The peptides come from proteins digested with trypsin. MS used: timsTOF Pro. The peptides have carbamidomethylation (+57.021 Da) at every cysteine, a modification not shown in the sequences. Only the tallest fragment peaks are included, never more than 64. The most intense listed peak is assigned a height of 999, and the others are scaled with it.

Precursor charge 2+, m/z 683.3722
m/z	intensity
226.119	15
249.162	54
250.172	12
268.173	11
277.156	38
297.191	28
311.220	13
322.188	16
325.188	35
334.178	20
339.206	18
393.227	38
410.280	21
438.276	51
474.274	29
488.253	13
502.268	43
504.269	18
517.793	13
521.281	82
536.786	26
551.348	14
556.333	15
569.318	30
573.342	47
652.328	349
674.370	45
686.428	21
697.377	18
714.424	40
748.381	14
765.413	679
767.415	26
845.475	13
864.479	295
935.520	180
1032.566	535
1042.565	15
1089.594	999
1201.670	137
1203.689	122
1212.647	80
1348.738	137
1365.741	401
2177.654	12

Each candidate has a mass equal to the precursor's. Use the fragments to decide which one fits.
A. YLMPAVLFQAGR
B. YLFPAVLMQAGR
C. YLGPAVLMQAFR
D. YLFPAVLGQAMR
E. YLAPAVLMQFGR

YLGPAVLMQAFR, listed as C. Ion matches (b and y): 3 for A, 5 for B, 13 for C, 4 for D and 2 for E.

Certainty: 0.99
Interpreted peaks:
ion	m/z
y10	1089.594
y6	765.413
y9	1032.566
p	1365.741
y5	652.328
y7	864.479
y8	935.520
y4	521.281
a2	249.162
p-H2O²⁺	674.370
b5	502.268
b7	714.424
y3	393.227
b2	277.156
internal GPAV	325.188
a5	474.274
y10-NH3²⁺	536.786
a7	686.428
b3	334.178
internal LGPA	339.206
y2	322.188
internal GPA	226.119
y6-NH3	748.381